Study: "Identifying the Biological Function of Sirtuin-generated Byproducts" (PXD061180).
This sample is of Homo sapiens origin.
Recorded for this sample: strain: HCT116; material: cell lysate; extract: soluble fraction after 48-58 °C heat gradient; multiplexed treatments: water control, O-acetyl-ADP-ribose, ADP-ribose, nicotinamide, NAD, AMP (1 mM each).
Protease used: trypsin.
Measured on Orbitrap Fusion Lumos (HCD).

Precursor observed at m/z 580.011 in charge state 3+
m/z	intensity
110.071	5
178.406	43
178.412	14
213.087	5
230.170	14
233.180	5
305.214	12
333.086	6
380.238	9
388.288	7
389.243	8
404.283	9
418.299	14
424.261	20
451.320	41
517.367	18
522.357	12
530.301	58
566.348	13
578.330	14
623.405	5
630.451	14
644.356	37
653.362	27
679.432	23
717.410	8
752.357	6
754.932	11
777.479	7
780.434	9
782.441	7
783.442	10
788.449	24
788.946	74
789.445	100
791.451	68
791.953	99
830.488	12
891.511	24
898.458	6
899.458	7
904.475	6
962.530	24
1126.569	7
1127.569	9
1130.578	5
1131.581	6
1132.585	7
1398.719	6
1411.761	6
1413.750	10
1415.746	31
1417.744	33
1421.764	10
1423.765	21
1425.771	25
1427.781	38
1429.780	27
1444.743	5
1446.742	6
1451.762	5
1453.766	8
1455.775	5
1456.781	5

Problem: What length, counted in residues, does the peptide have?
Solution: The peptide is 9 residues long.

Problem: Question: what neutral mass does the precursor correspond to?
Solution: 1737.011 Da, i.e. (m/z − 1.00728) × 3.

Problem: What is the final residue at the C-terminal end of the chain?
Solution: K, that is, lysine.

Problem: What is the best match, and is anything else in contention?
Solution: (tmtpro)-LC(cam)LRPDIDK(tmtpro)
Certainty: near certain, 99%

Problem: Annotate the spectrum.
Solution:
  451.32 y1
  566.35 y2
  679.43 y3
  891.51 y5
  418.30 b1
  578.33 b2
  424.26 b4++
  530.30 b6++
  644.36 b8++
  830.49 b4-NH3
  305.21 tag ion

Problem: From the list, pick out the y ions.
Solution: y1, y2, y3 and y5.

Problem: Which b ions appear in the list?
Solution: b1, b2, b4, b6 and b8.